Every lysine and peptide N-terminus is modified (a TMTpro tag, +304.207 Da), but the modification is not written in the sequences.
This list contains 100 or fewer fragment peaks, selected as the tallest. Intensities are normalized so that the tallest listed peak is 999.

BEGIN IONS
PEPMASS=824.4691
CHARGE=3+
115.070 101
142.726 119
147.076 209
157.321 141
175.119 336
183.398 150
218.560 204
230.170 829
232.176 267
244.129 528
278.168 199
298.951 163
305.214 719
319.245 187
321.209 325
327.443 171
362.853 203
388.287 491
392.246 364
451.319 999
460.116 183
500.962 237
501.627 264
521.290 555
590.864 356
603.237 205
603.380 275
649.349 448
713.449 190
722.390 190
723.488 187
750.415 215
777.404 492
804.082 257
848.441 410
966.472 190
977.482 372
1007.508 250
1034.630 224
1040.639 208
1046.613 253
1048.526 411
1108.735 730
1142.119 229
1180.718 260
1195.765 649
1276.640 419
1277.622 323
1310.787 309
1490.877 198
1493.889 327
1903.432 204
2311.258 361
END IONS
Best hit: SEQQAEALDSPQKK - 99%
Elemental formula: C88[13C]21H182N22[15N]6O35
Theoretical neutral mass: 2470.3849 Da
Precursor error: +0.2 ppm
Share of listed intensity explained: 40%
Species: Mus musculus
Observed mass: 2470.385 Da
Stretches of unproven order: P11-K13
Fragment ions: 305.21 intact tag, 392.25 b1, 451.32 y1, 521.29 b2, 649.35 b3, 777.40 b4, 848.44 b5, 977.48 b6, 1048.53 b7, 1108.74 y4, 1195.77 y5, 1276.64 b9, 1310.79 y6

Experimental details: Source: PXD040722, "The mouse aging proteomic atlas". Sample organism: Mus musculus. Sample conditions: strain: C57BL/6J; genotype: wild type; mixed in run: ages 6, 15, 24 and 30 months. Peptides were generated by digestion with trypsin. Source instrument: Orbitrap Fusion Lumos.